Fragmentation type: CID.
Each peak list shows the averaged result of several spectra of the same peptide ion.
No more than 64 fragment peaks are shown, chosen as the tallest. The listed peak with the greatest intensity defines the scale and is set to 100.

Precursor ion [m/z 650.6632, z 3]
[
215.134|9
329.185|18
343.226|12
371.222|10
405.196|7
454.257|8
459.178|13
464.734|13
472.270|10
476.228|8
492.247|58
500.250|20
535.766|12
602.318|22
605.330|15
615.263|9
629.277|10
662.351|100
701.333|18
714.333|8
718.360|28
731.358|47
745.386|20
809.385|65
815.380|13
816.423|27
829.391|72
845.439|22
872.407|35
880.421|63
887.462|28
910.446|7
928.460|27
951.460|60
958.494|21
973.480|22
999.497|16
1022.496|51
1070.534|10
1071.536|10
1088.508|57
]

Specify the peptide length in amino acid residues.
It contains 20 residues.

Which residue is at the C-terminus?
Arginine (R).

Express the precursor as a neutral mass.
The expression (m/z − 1.00728) × 3 evaluates to 1948.968 Da.

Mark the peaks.
mz,ion
329.19,y3 +GPR
492.25,y4 +Y
605.33,y5 +I
662.35,y6 +G
809.39,y7 +M[+15.9949]
405.20,y7 2+
880.42,y8 +A
951.46,y9 +A
476.23,y9 2+
1022.50,y10 +A
215.13,b2 +LT
371.22,b4 +GV
472.27,b5 +T
701.33,b8 +GGD
829.39,b9 +Q
928.46,b10 +V
999.50,b11 +A
1070.53,b12 +A
745.39,y7-CH4SO
816.42,y8-CH4SO
887.46,y9-CH4SO
958.49,y10-CH4SO
454.26,b5-H2O
910.45,b10-H2O
343.23,a4
1071.54,b12 13C

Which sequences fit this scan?
LTGVTGGDQVAAAM[+15.9949]GIYGPR
Assignment confidence: firm

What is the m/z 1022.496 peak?
What appears at m/z 1022.496 is y10, namely the last 10 residues (AAAMGIYGPR), charge 1+.

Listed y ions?
y3, y4, y5, y6, y7, y8, y9 and y10.